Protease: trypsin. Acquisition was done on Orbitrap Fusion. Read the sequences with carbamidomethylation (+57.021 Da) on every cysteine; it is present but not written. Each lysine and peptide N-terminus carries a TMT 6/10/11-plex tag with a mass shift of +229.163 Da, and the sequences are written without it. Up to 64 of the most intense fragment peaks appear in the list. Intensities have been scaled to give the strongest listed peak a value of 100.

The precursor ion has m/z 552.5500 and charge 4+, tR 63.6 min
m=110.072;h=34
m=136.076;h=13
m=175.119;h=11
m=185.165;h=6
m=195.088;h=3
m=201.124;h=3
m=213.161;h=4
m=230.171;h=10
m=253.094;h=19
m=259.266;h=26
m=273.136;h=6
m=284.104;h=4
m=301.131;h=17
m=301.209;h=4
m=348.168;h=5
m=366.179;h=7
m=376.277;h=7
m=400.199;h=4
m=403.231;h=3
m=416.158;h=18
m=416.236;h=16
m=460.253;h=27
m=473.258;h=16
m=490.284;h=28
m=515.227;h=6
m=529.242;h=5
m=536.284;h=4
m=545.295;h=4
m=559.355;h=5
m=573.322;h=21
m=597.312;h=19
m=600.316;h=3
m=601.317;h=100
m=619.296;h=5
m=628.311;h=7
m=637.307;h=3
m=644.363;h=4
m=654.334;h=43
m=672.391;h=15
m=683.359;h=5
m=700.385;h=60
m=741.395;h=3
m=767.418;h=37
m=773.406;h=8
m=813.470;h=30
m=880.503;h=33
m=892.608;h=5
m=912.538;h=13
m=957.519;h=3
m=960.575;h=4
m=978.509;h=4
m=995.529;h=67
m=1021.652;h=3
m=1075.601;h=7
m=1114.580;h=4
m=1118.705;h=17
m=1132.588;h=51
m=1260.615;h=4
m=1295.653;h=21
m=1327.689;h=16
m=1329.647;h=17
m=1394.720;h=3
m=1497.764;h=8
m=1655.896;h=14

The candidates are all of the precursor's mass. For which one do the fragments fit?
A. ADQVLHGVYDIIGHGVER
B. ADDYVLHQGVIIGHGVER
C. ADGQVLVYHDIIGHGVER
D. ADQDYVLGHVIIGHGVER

Choice C, ADGQVLVYHDIIGHGVER.

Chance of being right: 0.99
Ion assignments: 175.119 y1 +R, 403.231 y3 +VE, 460.253 y4 +G, 597.312 y5 +H, 654.334 y6 +G, 767.418 y7 +I, 880.503 y8 +I, 995.529 y9 +D, 1132.588 y10 +H, 1295.653 y11 +Y, 1394.720 y12 +V, 301.209 b1 +A, 416.236 b2 +D, 473.258 b3 +G, 601.317 b4 +Q, 700.385 b5 +V, 813.470 b6 +L, 912.538 b7 +V, 1075.601 b8 +Y, 1327.689 b10 +HD, 637.307 y6-NH3, 978.509 y9-NH3, 1114.580 y10-H2O, 683.359 b5-NH3, 573.322 a4, 672.391 a5, 185.165 int VL-CO, 195.088 int GH, 213.161 int VL, 253.094 int HD, 273.136 int YH-CO, 301.131 int YH, 366.179 int HDI, 400.199 int VYH, 416.158 int YHD, 515.227 int VYHD, 529.242 int YHDI, 110.072 imm H, 136.076 imm Y, 230.171 cleaved tag